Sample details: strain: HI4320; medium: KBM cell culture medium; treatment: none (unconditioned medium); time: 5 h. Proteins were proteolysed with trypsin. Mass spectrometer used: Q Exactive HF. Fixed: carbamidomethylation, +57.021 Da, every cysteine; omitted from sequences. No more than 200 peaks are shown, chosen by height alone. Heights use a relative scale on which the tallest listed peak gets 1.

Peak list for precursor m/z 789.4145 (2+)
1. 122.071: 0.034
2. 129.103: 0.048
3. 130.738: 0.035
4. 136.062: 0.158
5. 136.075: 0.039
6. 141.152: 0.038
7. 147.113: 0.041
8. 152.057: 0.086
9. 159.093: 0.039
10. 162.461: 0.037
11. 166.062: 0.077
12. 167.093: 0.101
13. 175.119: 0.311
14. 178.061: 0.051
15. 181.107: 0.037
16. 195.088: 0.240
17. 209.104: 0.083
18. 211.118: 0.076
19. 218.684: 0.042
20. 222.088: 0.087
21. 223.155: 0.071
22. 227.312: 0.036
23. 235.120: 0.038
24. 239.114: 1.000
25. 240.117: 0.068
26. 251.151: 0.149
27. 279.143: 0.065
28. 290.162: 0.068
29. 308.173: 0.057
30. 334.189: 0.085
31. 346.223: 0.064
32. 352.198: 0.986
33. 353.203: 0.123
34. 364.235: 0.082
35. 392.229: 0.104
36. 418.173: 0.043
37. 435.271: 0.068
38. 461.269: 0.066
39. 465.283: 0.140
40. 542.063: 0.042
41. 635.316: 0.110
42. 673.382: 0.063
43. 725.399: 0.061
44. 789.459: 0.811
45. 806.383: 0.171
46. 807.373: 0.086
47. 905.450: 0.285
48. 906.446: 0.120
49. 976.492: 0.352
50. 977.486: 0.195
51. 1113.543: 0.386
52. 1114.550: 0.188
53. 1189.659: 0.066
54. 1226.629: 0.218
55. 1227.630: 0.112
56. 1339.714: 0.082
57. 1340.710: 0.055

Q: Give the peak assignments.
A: 175.119 (y1+); 181.107 (internal HA-CO); 209.104 (internal HA); 211.118 (a2+); 223.155 (internal HL-CO); 239.114 (b2+); 240.117 (b2+ 13C); 251.151 (internal HL); 308.173 (internal HAV); 334.189 (b3-H2O+); 352.198 (b3+); 353.203 (b3+ 13C); 364.235 (internal HLL); 418.173 (y3-NH3+); 435.271 (internal LLHA); 465.283 (b4+); 635.316 (y5+); 673.382 (b6+); 806.383 (y7+); 905.450 (y8+); 906.446 (y8+ 13C); 976.492 (y9+); 1113.543 (y10+); 1114.550 (y10+ 13C); 1226.629 (y11+); 1227.630 (y11+ 13C); 1339.714 (y12+); 1340.710 (y12+ 13C)

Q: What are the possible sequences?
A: THLLHAVGNSIMER
Confidence: firm
Also possible: n/a

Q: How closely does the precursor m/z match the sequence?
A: The mass error is 0.0 ppm, as the calculated m/z is 789.4145.

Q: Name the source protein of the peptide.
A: Chromosomal replication initiator protein DnaA (dnaA, B4F0U5, Proteus mirabilis), residues 178 to 191.

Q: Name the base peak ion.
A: The peak at m/z 239.114 is b2+: the first 2 residues (TH), charge 1+.